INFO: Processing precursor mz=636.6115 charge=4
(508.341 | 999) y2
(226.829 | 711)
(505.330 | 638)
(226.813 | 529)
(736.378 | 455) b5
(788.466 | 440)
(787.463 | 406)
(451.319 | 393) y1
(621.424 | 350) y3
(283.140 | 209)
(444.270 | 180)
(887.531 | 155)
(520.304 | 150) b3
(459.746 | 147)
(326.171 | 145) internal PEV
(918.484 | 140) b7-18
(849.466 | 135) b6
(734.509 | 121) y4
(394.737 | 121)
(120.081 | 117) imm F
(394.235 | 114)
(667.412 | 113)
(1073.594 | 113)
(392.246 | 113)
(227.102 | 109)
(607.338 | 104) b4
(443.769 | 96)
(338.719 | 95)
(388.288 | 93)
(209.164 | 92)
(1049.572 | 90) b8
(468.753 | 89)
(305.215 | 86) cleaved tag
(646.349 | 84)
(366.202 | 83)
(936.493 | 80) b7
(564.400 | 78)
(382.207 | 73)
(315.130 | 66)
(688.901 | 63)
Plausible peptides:
- [TMTpro]-GASSEISLFNSSPEVILGK[TMTpro] 99%
Mods: a TMTpro tag on the N-terminus and a TMTpro tag on K19 | Theoretical neutral mass: 2542.4140 Da | Mass error: +1.2 ppm | Intensity explained: 40% | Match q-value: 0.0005 | Neutral mass: 2542.417 Da

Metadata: Taxonomy: Bdellovibrio bacteriovorus HD100. The sample: strain: HD100 and K-12 MG1655; material: cell pellet; genotype: wild type; medium: Ca/HEPES buffer. Cleavage enzyme: trypsin. Data were collected on Orbitrap Fusion Lumos.